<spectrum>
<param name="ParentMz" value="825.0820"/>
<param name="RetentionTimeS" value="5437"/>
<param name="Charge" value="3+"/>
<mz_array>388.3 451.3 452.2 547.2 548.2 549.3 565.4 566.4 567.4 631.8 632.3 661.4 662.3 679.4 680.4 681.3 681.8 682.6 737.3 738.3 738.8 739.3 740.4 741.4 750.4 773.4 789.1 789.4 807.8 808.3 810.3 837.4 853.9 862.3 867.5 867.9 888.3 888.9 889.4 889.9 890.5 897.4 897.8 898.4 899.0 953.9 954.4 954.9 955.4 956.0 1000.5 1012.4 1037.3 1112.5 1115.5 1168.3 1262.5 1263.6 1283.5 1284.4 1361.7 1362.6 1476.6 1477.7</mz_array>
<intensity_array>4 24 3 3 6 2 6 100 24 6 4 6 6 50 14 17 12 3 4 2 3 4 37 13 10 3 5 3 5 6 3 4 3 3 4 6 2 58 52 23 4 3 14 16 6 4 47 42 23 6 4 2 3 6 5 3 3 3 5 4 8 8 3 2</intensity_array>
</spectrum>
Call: [TMTpro]-ANSYPYDFVDC[Carbamidomethyl]SAIDK[TMTpro] (0.99)
Chemical formula: C98[13C]14H167N21[15N]4O35S
Error: +4.6 ppm
Matched intensity: 63%
Cleavages seen: 10 of 15
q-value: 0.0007
Fragment ions:
m/z 451.3: y1
m/z 452.2: y1 iso1
m/z 566.4: y2
m/z 567.4: y2 iso1
m/z 631.8: b8++
m/z 661.4: y3-H2O
m/z 679.4: y3
m/z 680.4: y3 iso1
m/z 681.3: b9++
m/z 737.3: y10++
m/z 738.8: b10++
m/z 740.4: b4
m/z 741.4: b4 iso1
m/z 750.4: y4
m/z 862.3: b12++
m/z 867.5: y12++
m/z 888.9: b13-H2O++
m/z 898.4: b13++
m/z 954.4: b14++
m/z 1000.5: b6
m/z 1112.5: y7
m/z 1115.5: b7
m/z 1262.5: b8
m/z 1263.6: b8 iso1
m/z 1361.7: b9
m/z 1362.6: b9 iso1
m/z 1476.6: b10
m/z 1477.7: b10 iso1

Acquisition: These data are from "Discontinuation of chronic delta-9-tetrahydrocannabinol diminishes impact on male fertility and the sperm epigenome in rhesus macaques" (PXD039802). The biological material was derived from Macaca mulatta. Experimental condition: run type: fraction series; material: seminal fluid; mixed conditions: pre-THC, moderate THC, heavy THC and post-discontinuation samples plus pooled reference. Proteolytic enzyme: trypsin. Acquisition instrument: Orbitrap Fusion. Fragment m/z values are accurate only to about 0.5.